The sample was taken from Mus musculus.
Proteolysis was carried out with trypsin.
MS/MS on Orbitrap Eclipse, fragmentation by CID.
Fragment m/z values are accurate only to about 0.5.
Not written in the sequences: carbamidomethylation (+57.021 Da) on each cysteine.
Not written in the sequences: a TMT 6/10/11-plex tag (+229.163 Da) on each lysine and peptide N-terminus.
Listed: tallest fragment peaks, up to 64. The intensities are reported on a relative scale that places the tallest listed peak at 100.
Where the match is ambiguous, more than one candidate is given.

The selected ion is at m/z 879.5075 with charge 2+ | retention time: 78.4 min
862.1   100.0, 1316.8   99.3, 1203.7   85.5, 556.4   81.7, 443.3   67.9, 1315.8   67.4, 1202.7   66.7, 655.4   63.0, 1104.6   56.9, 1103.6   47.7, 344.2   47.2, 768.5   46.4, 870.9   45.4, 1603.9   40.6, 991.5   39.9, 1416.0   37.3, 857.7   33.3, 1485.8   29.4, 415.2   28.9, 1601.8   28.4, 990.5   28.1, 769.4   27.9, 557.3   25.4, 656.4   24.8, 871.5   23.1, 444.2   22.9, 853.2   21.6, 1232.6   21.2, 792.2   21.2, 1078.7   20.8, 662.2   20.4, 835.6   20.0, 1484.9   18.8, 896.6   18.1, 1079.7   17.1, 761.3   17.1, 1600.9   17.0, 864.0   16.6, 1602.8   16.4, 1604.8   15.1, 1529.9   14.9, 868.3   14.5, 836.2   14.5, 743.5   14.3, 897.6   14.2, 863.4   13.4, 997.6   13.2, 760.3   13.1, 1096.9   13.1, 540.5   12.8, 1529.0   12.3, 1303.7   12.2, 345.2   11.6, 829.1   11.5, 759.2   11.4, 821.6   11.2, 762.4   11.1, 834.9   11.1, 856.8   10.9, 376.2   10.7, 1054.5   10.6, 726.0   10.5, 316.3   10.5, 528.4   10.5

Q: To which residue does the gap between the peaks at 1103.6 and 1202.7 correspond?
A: Gap: 99.1 | Match: valine (V) | Residue mass: 99.1

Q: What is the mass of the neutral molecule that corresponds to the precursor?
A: 1757.000 Da; that is (m/z − 1.00728) times 2.

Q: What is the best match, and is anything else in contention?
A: NVIVLQTVMQEVR
Match probability: 99%
Lower-ranked matches: none

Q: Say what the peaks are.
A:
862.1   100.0 ?, 1316.8   99.3 ?, 1203.7   85.5 ?, 556.4   81.7 b3, 443.3   67.9 b2, 1315.8   67.4 y11, 1202.7   66.7 y10, 655.4   63.0 b4, 1104.6   56.9 ?, 1103.6   47.7 y9, 344.2   47.2 b1, 768.5   46.4 b5, 870.9   45.4 parent-18^2, 1603.9   40.6 ?, 991.5   39.9 ?, 1416.0   37.3 ?, 857.7   33.3 ?, 1485.8   29.4 ?, 415.2   28.9 a2, 1601.8   28.4 ?, 990.5   28.1 y8, 769.4   27.9 b5 iso1, 557.3   25.4 b3 iso1, 656.4   24.8 b4 iso1, 871.5   23.1 ?, 444.2   22.9 b2 iso1, 853.2   21.6 ?, 1232.6   21.2 ?, 792.2   21.2 ?, 1078.7   20.8 b8-18, 662.2   20.4 y5, 835.6   20.0 ?, 1484.9   18.8 b11, 896.6   18.1 b6, 1079.7   17.1 ?, 761.3   17.1 y6, 1600.9   17.0 ?, 864.0   16.6 ?, 1602.8   16.4 ?, 1604.8   15.1 ?, 1529.9   14.9 ?, 868.3   14.5 ?, 836.2   14.5 ?, 743.5   14.3 ?, 897.6   14.2 ?, 863.4   13.4 ?, 997.6   13.2 b7, 760.3   13.1 ?, 1096.9   13.1 ?, 540.5   12.8 ?, 1529.0   12.3 ?, 1303.7   12.2 ?, 345.2   11.6 ?, 829.1   11.5 ?, 759.2   11.4 ?, 821.6   11.2 ?, 762.4   11.1 ?, 834.9   11.1 ?, 856.8   10.9 ?, 376.2   10.7 ?, 1054.5   10.6 ?, 726.0   10.5 ?, 316.3   10.5 a1, 528.4   10.5 a3

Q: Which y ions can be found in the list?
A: y5, y6, y8, y9, y10 and y11.

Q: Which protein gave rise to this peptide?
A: Exosome complex exonuclease RRP44 (Dis3, Q9CSH3), residues 87 to 99.